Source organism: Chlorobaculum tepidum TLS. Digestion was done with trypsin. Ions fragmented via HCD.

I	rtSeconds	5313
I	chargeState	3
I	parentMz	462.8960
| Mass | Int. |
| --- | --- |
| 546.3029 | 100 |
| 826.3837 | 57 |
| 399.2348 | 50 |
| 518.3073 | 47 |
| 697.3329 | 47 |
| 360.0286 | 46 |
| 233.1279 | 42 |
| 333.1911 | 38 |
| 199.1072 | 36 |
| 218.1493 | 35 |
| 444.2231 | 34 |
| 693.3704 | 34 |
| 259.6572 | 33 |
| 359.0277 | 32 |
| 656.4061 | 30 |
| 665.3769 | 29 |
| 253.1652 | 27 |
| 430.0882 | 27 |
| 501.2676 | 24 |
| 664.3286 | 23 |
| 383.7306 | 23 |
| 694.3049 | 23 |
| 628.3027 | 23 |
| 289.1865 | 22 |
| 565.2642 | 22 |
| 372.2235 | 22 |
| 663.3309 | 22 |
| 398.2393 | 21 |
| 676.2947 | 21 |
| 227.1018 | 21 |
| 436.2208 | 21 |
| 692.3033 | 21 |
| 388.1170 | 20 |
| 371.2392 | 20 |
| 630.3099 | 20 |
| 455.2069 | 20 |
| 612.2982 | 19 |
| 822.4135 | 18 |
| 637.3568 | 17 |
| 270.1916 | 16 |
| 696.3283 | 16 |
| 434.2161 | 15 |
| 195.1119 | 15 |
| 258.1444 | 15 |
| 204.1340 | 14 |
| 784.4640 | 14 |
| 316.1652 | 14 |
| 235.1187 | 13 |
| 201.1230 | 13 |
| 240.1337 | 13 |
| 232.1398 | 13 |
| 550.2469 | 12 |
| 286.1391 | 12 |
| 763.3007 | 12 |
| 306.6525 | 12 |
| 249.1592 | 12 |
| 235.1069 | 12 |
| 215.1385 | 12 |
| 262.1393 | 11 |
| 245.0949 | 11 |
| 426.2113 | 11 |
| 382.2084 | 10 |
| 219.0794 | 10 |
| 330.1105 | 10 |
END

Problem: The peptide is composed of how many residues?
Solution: It contains 11 residues.

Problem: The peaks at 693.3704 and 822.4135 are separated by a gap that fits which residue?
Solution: A gap of 129.0431 fits glutamate (E), residue mass 129.0426.

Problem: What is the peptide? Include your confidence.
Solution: LREFFEEM[+15.9949]AAK [confident]

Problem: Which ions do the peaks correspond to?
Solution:
- y2-NH3, 201.1230
- y2, 218.1493
- b2-NH3, 253.1652
- b2, 270.1916
- y3, 289.1865
- a3, 371.2392
- y4-CH4SO, 372.2235
- b3-NH3, 382.2084
- b3, 399.2348
- y4, 436.2208
- y5-CH4SO, 501.2676
- a4, 518.3073
- b4, 546.3029
- y5, 565.2642
- y6-CH4SO, 630.3099
- a5, 665.3769
- y6-H2O, 676.2947
- b5, 693.3704
- y6, 694.3049
- b6, 822.4135

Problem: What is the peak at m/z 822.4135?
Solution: For m/z 822.4135, the assignment is b6: the first 6 residues (LREFFE), charge 1+.

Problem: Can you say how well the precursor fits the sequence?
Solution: The error is +0.9 ppm, given a calculated m/z of 462.8956.

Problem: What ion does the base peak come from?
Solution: Assignment for m/z 546.3029: b4, i.e. the first 4 residues (LREF), charge 1+.

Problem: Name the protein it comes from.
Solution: Divinyl chlorophyllide a 8-vinyl-reductase, chloroplastic (CT0995, Q8KDQ0), residues 280 to 290.